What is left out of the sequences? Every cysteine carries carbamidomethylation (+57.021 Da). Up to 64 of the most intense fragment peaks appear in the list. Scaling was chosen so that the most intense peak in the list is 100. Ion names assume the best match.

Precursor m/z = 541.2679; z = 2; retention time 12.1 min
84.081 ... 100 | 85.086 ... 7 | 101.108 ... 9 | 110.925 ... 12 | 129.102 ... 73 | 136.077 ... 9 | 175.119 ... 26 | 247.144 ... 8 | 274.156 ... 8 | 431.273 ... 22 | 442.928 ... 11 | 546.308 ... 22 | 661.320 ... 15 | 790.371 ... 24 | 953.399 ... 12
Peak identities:
* 175.119 = y1
* 431.273 = y3
* 790.371 = y6
* 274.156 = b2-H2O
* 101.108 = a1
* 84.081 = Imm-K-NH3
* 136.077 = Imm-Y
* 85.086 = Imm-K-NH3 isotope
Rank 1: KYEDDQKR, 0.99
PTMs: none
Monoisotopic mass: 1080.5200 Da
Matched intensity: 57%
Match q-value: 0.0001
From protein: Pneumococcal surface protein A (pspA, A0A0H2UMZ8)
Species: Streptococcus pneumoniae

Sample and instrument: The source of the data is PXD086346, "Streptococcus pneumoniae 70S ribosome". Taxon: Streptococcus pneumoniae TIGR4. The sample was digested using trypsin. Instrument | Q Exactive HF.